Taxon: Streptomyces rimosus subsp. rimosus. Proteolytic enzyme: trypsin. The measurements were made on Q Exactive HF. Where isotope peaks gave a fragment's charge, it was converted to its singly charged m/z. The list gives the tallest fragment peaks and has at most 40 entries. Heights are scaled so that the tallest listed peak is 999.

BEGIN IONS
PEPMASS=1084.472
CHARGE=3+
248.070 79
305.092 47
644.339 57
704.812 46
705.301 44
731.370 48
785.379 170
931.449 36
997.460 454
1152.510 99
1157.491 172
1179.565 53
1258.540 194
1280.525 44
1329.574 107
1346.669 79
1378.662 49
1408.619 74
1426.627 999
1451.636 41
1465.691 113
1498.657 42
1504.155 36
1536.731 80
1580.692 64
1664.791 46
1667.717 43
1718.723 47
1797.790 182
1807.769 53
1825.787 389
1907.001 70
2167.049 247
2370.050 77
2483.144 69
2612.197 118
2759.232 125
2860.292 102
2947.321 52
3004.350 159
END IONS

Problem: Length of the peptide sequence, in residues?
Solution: Residues: 30.

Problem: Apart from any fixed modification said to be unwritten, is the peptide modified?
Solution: The answer is yes: carbamidomethylation on C2 and carbamidomethylation on C21.

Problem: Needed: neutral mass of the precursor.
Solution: 3250.394 Da, calculated as (m/z − 1.00728) × 3.

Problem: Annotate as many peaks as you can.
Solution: y7 = 785.379 | y9 = 997.460 | y10 = 1157.491 | y11 = 1258.540 | y12 = 1329.574 | y13 = 1426.627 | y22 = 2370.050 | y23 = 2483.144 | y24 = 2612.197 | y25 = 2759.232 | y26 = 2860.292 | y27 = 2947.321 | y28 = 3004.350 | b2 = 248.070 | b3 = 305.092 | b10 = 1152.510 | b13 = 1451.636 | b14 = 1580.692 | b15 = 1667.717 | b17 = 1825.787 | y13-H2O = 1408.619 | y13-H2O^2+ = 704.812 | y13-NH3^2+ = 705.301 | b17-H2O = 1807.769 | a17 = 1797.790

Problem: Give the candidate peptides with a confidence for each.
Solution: SC(cam)GSTFELNRPMAESSAPATC(cam)PDGHEDTVK - 99%

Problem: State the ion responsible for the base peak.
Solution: That's y13 at m/z 1426.627, in other words the last 13 residues (PATCPDGHEDTVK), charge 1+.

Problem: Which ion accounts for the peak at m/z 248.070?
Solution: The signal at m/z 248.070 corresponds to b2, namely the first 2 residues (SC), charge 1+.